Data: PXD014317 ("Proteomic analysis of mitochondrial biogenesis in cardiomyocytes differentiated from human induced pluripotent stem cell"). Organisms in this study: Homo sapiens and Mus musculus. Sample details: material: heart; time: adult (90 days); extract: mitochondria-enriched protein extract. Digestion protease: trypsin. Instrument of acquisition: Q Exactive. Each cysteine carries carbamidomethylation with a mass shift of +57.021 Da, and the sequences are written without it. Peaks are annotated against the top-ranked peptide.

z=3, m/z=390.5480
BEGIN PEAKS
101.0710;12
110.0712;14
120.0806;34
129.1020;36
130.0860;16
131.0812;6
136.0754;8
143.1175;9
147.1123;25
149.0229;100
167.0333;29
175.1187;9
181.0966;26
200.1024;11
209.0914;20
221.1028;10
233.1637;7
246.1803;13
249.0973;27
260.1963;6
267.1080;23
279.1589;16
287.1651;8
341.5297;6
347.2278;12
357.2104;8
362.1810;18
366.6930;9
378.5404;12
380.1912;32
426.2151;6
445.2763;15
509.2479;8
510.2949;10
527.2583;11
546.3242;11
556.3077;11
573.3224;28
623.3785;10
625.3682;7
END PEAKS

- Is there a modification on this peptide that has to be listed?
  No, none.

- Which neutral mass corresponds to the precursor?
  The neutral mass is 1168.622 Da, from (m/z − 1.00728) × 3.

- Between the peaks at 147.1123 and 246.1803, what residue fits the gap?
  Between the peaks lies a gap of 99.0680, matching valine (V), for which the residue mass is 99.0684.

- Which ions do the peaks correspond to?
  imm Q = 101.0710 | imm H = 110.0712 | imm F = 120.0806 | y1-H2O = 129.1020 | y1-NH3 = 130.0860 | y1 = 147.1123 | y2 = 246.1803 | b2-H2O = 249.0973 | b2 = 267.1080 | y3-NH3 = 357.2104 | b3-H2O = 362.1810 | b3 = 380.1912 | y4 = 445.2763 | b4-H2O = 509.2479 | b4 = 527.2583 | y5 = 546.3242 | y6-H2O = 625.3682

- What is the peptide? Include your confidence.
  {"EHLFPTAQVK": 0.99}